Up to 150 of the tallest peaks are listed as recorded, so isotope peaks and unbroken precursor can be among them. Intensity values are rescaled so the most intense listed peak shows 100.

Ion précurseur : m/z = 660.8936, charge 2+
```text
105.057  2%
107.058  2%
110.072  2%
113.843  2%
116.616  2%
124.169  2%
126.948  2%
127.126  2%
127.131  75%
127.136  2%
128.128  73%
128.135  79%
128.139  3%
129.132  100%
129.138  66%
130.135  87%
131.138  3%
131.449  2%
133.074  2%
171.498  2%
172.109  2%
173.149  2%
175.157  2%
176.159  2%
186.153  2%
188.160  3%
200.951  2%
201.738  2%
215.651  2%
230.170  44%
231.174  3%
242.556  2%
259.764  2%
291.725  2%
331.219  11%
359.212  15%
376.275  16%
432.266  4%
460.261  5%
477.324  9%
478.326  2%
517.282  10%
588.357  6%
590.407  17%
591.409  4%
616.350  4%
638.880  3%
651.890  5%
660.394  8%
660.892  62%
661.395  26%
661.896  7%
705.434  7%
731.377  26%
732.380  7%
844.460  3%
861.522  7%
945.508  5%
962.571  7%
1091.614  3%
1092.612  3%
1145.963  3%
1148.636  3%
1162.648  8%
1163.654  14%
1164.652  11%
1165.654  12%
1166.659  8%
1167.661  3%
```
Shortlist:
- (+229.16)-ETGVDLTK(+229.16) | 0.99
Modified residues: a TMT 6/10/11-plex tag on the N-terminus and a TMT 6/10/11-plex tag on K8 | Precursor mass error: +1.8 ppm | Share of listed intensity explained: 87% | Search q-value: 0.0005 | From protein: Stress-70 protein, mitochondrial (HSPA9, G1SRF7) | Species: Oryctolagus cuniculus | Neutral mass: 1319.773 Da | Residues the ladder does not order: none
Ions assigned: 376.275 = y1+, 477.324 = y2+, 590.407 = y3+, 705.434 = y4+, 861.522 = y6+, 962.571 = y7+, 359.212 = b1+, 460.261 = b2+, 517.282 = b3+, 616.350 = b4+, 731.377 = b5+, 844.460 = b6+, 945.508 = b7+, 331.219 = a1+, 432.266 = a2+, 588.357 = a4+, 651.890 = prec-H2O++, 660.892 = prec++, 230.170 = whole tag, 127.126 = reporter ion, 127.131 = reporter ion, 127.136 = reporter ion, 128.128 = reporter ion, 128.135 = reporter ion, 128.139 = reporter ion, 129.132 = reporter ion, 129.138 = reporter ion, 130.135 = reporter ion, 131.138 = reporter ion, 231.174 = whole tag M+1, 478.326 = y2+ M+1, 591.409 = y3+ M+1, 661.395 = prec++ M+1, 661.896 = prec++ M+2, 732.380 = b5+ M+1

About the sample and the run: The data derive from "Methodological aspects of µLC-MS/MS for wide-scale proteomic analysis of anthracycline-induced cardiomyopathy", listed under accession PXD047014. Material from Oryctolagus cuniculus was analysed. The proteins underwent trypsin digestion. Peptides were fragmented with HCD and the spectra were recorded on Q Exactive.